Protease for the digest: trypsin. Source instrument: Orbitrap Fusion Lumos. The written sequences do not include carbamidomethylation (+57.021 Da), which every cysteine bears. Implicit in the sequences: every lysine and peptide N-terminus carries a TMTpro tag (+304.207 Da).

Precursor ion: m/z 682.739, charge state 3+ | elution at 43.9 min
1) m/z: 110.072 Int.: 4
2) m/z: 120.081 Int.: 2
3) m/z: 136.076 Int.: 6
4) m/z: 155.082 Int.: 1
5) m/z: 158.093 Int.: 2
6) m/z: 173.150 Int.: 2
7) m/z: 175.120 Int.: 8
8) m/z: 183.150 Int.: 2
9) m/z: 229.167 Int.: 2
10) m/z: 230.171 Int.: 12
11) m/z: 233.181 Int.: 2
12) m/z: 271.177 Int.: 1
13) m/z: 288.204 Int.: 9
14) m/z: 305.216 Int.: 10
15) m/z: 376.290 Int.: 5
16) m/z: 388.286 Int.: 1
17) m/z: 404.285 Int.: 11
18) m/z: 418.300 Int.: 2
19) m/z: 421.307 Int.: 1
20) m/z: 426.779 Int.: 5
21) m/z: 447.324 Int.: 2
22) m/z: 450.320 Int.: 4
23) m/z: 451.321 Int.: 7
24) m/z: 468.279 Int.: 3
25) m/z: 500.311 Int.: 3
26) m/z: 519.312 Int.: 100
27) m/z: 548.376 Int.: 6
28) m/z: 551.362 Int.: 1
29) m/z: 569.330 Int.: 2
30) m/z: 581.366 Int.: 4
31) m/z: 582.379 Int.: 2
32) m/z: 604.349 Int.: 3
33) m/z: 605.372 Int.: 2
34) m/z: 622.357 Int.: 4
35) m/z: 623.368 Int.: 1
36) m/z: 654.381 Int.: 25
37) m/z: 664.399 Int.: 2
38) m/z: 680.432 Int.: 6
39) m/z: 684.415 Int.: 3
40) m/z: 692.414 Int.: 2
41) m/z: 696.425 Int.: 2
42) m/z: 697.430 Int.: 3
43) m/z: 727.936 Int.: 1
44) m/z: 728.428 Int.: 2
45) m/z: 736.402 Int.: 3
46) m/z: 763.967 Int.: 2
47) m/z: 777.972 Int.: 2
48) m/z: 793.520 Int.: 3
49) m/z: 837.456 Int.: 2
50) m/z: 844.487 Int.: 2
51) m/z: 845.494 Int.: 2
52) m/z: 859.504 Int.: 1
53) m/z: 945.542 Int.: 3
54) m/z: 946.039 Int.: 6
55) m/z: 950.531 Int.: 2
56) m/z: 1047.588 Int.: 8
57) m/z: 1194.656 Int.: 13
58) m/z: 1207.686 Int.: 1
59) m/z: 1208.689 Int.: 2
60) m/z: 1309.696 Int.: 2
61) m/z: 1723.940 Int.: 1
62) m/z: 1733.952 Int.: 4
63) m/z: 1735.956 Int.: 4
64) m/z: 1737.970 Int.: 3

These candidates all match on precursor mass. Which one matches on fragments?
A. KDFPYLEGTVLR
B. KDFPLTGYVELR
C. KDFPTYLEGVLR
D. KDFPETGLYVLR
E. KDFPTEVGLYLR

Selected: B, KDFPLTGYVELR. b and y ions matched in the spectrum: 8 for A, 11 for B, 8 for C, 8 for D and 8 for E.

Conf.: confident
Peak identities:
  120.081 Imm-F
  136.076 Imm-Y
  158.093 y1-17
  175.120 y1
  271.177 y2-17
  288.204 y2
  305.216 whole tag
  426.779 b2^2
  500.311 b3^2
  684.415 b7^2
  736.402 y6
  837.456 y7
  950.531 y8
  1047.588 y9
  1194.656 y10
  1309.696 y11